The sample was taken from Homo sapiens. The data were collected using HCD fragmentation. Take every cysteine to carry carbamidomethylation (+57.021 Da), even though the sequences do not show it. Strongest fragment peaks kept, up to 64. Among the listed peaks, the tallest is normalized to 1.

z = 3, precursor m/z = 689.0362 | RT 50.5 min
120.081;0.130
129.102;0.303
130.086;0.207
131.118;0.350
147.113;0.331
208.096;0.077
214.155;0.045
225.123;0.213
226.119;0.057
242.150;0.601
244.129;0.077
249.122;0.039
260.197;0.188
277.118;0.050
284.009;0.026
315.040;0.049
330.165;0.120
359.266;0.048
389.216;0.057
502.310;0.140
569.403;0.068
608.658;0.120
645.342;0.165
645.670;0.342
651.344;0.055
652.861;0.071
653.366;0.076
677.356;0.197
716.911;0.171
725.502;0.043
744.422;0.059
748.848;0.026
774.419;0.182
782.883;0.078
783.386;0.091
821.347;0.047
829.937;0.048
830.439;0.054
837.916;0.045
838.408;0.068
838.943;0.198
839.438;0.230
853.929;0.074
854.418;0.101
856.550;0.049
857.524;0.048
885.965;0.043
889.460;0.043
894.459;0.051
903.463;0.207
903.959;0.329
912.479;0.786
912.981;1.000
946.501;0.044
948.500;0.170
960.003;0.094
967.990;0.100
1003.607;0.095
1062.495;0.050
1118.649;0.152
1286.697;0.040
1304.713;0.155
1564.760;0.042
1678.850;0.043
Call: LQFEDKWDFMRPIVLK (prob. 99%)
Modifications: none
Calculated monoisotopic mass: 2064.0867 Da
Precursor error: +0.1 ppm
Measured neutral mass: 2064.087 Da
What each peak is:
120.081: immonium F
129.102: y1-H2O
130.086: y1-NH3
147.113: y1
214.155: a2
225.123: b2-NH3
242.150: b2
244.129: internal DK
249.122: internal FE-CO
260.197: y2
277.118: internal FE
359.266: y3
389.216: b3
502.310: y8^2
569.403: y5
608.658: y14^3
651.344: y15^3
652.861: y10^2
653.366: y10^2+i
716.911: y11^2
725.502: y6
748.848: b11^2
774.419: y12^2
829.937: y13-H2O^2
830.439: y13-NH3^2
838.943: y13^2
839.438: y13^2+i
853.929: b13^2
856.550: y7
894.459: b14-H2O^2
903.463: b14^2
903.959: y14-NH3^2
912.479: y14^2
912.981: y14^2+i
960.003: b15^2
967.990: y15-NH3^2
1003.607: y8
1062.495: b8
1118.649: y9
1286.697: y10-H2O
1304.713: y10